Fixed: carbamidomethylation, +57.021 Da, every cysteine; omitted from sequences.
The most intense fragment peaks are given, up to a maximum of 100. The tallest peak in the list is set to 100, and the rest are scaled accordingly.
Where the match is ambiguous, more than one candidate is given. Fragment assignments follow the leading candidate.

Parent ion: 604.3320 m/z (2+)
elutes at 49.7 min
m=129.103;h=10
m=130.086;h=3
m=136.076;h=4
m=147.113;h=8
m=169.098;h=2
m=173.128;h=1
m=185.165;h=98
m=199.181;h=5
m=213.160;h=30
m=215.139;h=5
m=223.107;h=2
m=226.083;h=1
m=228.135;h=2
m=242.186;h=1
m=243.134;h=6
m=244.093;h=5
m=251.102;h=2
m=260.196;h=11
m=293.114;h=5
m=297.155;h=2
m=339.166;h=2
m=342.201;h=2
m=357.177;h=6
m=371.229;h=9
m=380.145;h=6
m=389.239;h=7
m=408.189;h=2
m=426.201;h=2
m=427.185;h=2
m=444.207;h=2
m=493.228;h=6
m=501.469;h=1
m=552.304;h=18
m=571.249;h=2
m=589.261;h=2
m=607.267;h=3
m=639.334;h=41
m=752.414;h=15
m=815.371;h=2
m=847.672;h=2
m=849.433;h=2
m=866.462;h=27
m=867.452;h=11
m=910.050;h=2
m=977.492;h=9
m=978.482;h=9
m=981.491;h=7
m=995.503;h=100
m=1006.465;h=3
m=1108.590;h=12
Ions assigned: 147.113 = y1 +K, 260.196 = y2 +L, 389.239 = y3 +E, 552.304 = y4 +Y, 639.334 = y5 +S, 752.414 = y6 +L, 866.462 = y7 +N, 995.503 = y8 +E, 1108.590 = y9 +I, 213.160 = b2 +VI, 342.201 = b3 +E, 129.103 = y1-H2O, 130.086 = y1-NH3, 242.186 = y2-H2O, 371.229 = y3-H2O, 849.433 = y7-NH3, 977.492 = y8-H2O, 978.482 = y8-NH3, 185.165 = a2, 215.139 = int IE-CO, 223.107 = int SY-CO, 226.083 = int EN-H2O, 228.135 = int NL, 243.134 = int IE, 244.093 = int EN, 251.102 = int SY, 293.114 = int YE, 339.166 = int IEN-H2O, 357.177 = int IEN, 380.145 = int SYE, 444.207 = int ENLS, 493.228 = int LSYE, 136.076 = imm Y
Proposed sequence: VIENLSYELK
P(correct): 99%
PTMs: none; Chemical formula: C55H90N12O18; Monoisotopic mass: 1206.6496 Da; Precursor mass error: -0.1 ppm; Matched intensity: 90%; Stretches of unproven order: none

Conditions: Derived from Plasmodium falciparum 3D7. Saponin-lysed parasites; YnMyr-labelled proteins clicked to AzTB biotin, neutravidin-enriched, reduced, alkylated, on-bead trypsin digested, StageTip desalted; nanoLC C18 50 cm, Q Exactive DDA HCD, label-free quantification. Recorded for this sample: strain: 3D7; material: schizont-stage parasites (saponin-lysed infected erythrocytes); treatment: vehicle (DMSO); time: 11 hours labelling, 34 to 45 hours post-invasion; medium: RPMI 1640 with Albumax II; extract: YnMyr-labelled proteins, neutravidin enriched. Protease for the digest: trypsin. The mass spectrometer was Q Exactive.